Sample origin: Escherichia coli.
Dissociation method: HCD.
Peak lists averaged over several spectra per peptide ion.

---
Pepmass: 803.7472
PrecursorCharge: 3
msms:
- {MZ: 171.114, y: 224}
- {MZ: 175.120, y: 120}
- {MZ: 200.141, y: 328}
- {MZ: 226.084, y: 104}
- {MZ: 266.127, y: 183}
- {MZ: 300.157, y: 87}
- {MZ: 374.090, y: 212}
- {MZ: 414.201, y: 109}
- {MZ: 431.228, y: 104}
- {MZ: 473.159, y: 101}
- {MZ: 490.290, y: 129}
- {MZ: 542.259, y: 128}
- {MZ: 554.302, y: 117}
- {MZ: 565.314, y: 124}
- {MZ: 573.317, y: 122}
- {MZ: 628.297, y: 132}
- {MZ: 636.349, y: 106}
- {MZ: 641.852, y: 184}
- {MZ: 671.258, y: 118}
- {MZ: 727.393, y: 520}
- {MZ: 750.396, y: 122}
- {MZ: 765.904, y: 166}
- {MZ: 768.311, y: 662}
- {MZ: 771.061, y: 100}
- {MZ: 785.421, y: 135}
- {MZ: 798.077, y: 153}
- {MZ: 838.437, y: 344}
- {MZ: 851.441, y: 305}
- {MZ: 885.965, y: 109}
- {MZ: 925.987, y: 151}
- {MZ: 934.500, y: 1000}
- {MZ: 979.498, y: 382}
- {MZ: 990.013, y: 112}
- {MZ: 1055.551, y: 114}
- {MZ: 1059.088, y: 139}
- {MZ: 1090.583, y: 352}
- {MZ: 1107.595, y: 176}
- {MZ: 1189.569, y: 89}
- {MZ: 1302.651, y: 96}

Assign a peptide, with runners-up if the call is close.
VAENQPGHIDQIKQTNAGAVYR, probability 0.99

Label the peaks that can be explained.
175.120 y1, 565.314 y5, 636.349 y6, 750.396 y7, 851.441 y8, 979.498 y9, 1107.595 y10, 554.302 y10++, 885.965 y16++, 934.500 y17++, 1055.551 y19++, 171.114 b2, 300.157 b3, 414.201 b4, 542.259 b5, 1189.569 b11, 1302.651 b12, 925.987 y17-NH3++, 990.013 y18-NH3++, 798.077 p-NH3+++

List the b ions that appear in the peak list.
b2, b3, b4, b5, b11 and b12.

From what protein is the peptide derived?
DNA-binding transcriptional repressor Mlc (mlc, P50456), residues 2 to 23.

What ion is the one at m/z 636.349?
The signal at m/z 636.349 corresponds to y6, namely the last 6 residues (AGAVYR), charge 1+.